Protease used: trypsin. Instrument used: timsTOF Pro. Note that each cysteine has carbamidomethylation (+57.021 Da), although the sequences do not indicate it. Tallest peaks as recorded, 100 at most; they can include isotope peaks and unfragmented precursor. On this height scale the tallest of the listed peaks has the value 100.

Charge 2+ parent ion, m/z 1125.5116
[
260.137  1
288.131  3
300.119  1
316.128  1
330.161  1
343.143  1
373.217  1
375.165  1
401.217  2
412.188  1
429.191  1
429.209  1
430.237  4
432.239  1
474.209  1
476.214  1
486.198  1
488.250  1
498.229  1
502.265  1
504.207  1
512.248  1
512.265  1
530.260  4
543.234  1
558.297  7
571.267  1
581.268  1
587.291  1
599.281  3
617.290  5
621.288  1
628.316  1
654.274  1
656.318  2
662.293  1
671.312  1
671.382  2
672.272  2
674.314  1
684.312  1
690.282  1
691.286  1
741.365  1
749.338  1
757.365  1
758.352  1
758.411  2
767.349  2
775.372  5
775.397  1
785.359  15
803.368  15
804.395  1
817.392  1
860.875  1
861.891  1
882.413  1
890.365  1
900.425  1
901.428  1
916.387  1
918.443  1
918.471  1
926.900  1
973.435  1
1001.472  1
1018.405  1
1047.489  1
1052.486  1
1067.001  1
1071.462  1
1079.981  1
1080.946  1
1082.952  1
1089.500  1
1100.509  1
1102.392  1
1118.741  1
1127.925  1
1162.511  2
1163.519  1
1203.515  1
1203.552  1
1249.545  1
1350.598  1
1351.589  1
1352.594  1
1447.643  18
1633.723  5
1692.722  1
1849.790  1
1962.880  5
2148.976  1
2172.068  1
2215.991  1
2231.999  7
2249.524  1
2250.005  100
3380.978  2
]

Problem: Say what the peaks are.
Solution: 260.137 is a2 | 288.131 is b2 | 373.217 is y3 | 401.217 is b3 | 429.209 is WIE internal | 430.237 is y4 | 502.265 is a4 | 512.248 is b4-H2O | 530.260 is b4 | 558.297 is y5 | 599.281 is b5-H2O | 617.290 is b5 | 671.382 is y6 | 758.411 is y7 | 775.372 is a6 | 785.359 is b6-H2O | 803.368 is b6 | 860.875 is y15^2 | 882.413 is b7-H2O | 900.425 is b7 | 901.428 is b7 13C | 916.387 is y16-H2O^2 | 918.443 is y8 | 973.435 is y17-NH3^2 | 1001.472 is b8 | 1047.489 is y9 | 1162.511 is y10 | 1163.519 is y10 13C | 1249.545 is y11 | 1350.598 is y12 | 1351.589 is y12 13C | 1447.643 is y13 | 1633.723 is y14 | 1692.722 is b14 | 1849.790 is y16 | 1962.880 is y17 | 2148.976 is y18 | 2250.005 is precursor

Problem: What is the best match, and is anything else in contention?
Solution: TWIESWPTSDECSIQGPTR, 99%

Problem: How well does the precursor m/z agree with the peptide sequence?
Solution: We calculate m/z 1125.5102, so the error is +1.2 ppm.